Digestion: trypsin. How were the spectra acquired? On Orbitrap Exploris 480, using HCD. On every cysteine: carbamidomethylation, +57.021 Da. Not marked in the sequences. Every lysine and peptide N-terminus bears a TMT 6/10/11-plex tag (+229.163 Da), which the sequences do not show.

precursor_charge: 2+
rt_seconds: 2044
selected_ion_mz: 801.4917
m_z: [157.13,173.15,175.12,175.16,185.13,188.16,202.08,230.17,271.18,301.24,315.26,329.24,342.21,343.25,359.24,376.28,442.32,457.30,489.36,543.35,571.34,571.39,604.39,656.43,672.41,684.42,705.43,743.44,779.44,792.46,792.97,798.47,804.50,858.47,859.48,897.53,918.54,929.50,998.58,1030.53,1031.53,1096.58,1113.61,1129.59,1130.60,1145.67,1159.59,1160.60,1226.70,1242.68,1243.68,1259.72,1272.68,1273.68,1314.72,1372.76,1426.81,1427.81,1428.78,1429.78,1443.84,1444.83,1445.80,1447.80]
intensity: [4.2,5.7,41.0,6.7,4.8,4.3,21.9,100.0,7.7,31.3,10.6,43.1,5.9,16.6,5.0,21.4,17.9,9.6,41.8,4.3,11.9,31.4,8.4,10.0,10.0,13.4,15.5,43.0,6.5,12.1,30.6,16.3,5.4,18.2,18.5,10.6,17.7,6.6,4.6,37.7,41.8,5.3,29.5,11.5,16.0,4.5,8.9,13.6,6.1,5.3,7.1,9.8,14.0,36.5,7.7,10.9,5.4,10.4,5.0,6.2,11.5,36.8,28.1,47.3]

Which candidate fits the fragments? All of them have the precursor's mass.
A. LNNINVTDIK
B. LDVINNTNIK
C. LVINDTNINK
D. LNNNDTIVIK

A.

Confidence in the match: probable
What each peak is: y1 at 376.28 | y2 at 489.36 | y3 at 604.39 | y4 at 705.43 | y5 at 804.50 | y6 at 918.54 | y8 at 1145.67 | y9 at 1259.72 | b1 at 343.25 | b2 at 457.30 | b3 at 571.34 | b4 at 684.42 | b5 at 798.47 | b6 at 897.53 | b7 at 998.58 | b8 at 1113.61 | b9 at 1226.70 | y9-NH3 at 1242.68 | b8-NH3 at 1096.58 | a1 at 315.26 | a3 at 543.35 | a4 at 656.43 | p-NH3++ at 792.97 | intact tag at 230.17 | y9-NH3 iso1 at 1243.68